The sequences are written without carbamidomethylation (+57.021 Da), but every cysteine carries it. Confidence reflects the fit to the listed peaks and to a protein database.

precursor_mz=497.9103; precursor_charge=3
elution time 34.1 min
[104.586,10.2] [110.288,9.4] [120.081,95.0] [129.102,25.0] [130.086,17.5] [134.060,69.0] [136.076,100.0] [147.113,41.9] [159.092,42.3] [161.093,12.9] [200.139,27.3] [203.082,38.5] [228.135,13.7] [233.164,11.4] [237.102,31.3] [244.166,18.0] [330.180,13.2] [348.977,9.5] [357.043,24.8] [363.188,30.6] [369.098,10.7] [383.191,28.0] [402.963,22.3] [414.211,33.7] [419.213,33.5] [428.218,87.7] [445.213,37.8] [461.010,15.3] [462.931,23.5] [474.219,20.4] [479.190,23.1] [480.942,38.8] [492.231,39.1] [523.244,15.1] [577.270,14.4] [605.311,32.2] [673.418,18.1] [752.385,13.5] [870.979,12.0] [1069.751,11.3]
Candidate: NLWYYFIESEK
Confidence: 99%
Alternatives: none close
Modifications: none
Molecular formula: C73H98N14O20
Theoretical neutral mass: 1490.7082 Da
Bond coverage: 8 of 10
Measured neutral mass: 1490.709 Da
Order not fixed by the main ion series: N1-L2, S9-E10
Fragment ions: 120.081 (immonium F); 129.102 (y1-H2O); 130.086 (y1-NH3); 136.076 (immonium Y); 147.113 (y1); 159.092 (immonium W); 200.139 (a2); 228.135 (b2); 363.188 (y3); 414.211 (b3); 474.219 (y4-H2O); 492.231 (y4); 577.270 (b4); 605.311 (y5); 752.385 (y6)

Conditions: The sample: organism: Arabidopsis thaliana; strain: Columbia; material: native 2D gel piece of submerged culture medium; genotype: wild type; medium: B5 liquid medium with 1% sucrose; extract: in-gel Lys-C/trypsin digest. The peptides come from proteins digested with trypsin. MS2 spectra: HCD, acquired on Q Exactive.